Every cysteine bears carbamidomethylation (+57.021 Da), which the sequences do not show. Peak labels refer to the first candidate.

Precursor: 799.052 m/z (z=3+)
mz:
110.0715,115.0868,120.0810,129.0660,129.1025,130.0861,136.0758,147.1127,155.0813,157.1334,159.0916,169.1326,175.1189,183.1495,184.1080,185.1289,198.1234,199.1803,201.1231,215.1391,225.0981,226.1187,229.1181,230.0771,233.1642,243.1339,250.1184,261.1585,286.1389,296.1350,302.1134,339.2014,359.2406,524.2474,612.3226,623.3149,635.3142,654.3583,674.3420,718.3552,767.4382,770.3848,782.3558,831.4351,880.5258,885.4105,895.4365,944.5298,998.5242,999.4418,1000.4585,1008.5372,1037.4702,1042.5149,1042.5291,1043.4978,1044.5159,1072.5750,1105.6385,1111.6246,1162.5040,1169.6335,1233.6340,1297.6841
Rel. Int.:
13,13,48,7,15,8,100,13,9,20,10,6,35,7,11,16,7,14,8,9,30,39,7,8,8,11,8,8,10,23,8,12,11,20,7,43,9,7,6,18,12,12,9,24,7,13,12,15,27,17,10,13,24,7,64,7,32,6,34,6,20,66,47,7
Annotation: y1 +R (175.12) | y3 +AL (359.24) | y5 +EM(ox) (635.31) | y6 +M(ox) (782.36) | y7 +L (895.44) | y10 +PQL (1233.63) | b2 +SH (225.10) | b3 +A (296.14) | b5 +LD (524.25) | b6 +V (623.31) | b7 +F (770.38) | b8 +D (885.41) | y6-CH4SO (718.36) | y7-CH4SO (831.44) | y8-CH4SO (944.53) | y9-CH4SO (1072.58) | y10-CH4SO (1169.63) | int AL-CO (157.13) | int AL (185.13) | int PQ-CO (198.12) | int LD-CO (201.12) | int PQ (226.12) | int LD (229.12) | int DN (230.08) | int PQL (339.20) | imm H (110.07) | imm F (120.08) | imm Y (136.08)
Candidate: SHALDVFDNYPQLLM(ox)EM(ox)ALR
Confidence: 99%
Mods: oxidation on M15 and oxidation on M17
Chemical formula: C105H163N27O33S2
Explained intensity: 58%
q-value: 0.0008
Precursor neutral mass: 2394.134 Da

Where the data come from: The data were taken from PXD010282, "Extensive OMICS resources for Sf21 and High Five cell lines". The study covers Spodoptera frugiperda and Trichoplusia ni. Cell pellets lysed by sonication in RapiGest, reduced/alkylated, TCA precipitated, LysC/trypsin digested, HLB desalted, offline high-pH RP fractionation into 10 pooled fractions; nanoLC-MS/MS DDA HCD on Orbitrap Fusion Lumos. Conditions of this sample: strain: Sf21; material: cells; extract: tryptic peptides, high pH reversed-phase prefractionated; method: MaxQuant Andromeda peak list, HCD FTMS. Digestion was done with trypsin. Multiply charged fragments may be listed at their singly charged m/z, since the data were charge-deconvoluted.